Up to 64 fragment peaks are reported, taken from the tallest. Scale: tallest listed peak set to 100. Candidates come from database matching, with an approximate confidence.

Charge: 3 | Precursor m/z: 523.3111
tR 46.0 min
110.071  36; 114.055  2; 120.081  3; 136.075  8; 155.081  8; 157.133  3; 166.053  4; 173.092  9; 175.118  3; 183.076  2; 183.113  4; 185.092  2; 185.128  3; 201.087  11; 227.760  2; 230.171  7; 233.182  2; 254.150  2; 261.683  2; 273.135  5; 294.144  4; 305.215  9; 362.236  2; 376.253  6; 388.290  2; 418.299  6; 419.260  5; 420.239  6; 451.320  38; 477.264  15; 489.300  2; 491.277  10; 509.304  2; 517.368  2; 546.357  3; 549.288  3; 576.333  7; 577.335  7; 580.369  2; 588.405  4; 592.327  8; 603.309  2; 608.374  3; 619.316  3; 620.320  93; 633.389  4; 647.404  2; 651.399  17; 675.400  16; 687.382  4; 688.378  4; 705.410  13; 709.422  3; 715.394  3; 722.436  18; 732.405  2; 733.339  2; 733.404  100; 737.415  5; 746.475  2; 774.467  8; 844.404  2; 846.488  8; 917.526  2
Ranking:
1) (tmtpro)-DAELIAEAK(tmtpro), very strong, 99%
Mods: a TMTpro tag on the N-terminus and a TMTpro tag on K9
Monoisotopic mass: 1566.9114 Da
Mass error: +0.0 ppm
Intensity explained: 63%
Protein match: Dystrophin (DMD, P11532)
Taxon: Homo sapiens
Measured neutral mass: 1566.911 Da
Stretches of unproven order: none
Peak identities: 451.320 (y1), 261.683 (y2++), 651.399 (y3), 722.436 (y4), 420.239 (b1), 491.277 (b2), 620.320 (b3), 733.404 (b4), 846.488 (b5), 917.526 (b6), 633.389 (y3-H2O), 705.410 (y4-NH3), 715.394 (b4-H2O), 592.327 (a3), 157.133 (internal-IA-CO), 173.092 (internal-AE-CO), 183.076 (internal-AE-H2O), 185.128 (internal-IA), 201.087 (internal-AE), 305.215 (intact tag)

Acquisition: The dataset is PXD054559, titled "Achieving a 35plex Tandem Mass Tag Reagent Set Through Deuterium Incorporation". The sample was taken from Homo sapiens. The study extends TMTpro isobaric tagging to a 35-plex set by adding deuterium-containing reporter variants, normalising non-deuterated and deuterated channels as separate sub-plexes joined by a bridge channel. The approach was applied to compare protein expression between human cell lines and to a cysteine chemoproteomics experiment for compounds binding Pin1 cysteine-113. Conditions of this sample: material: cells. The proteins had been digested by trypsin. Peptide fragmentation: HCD.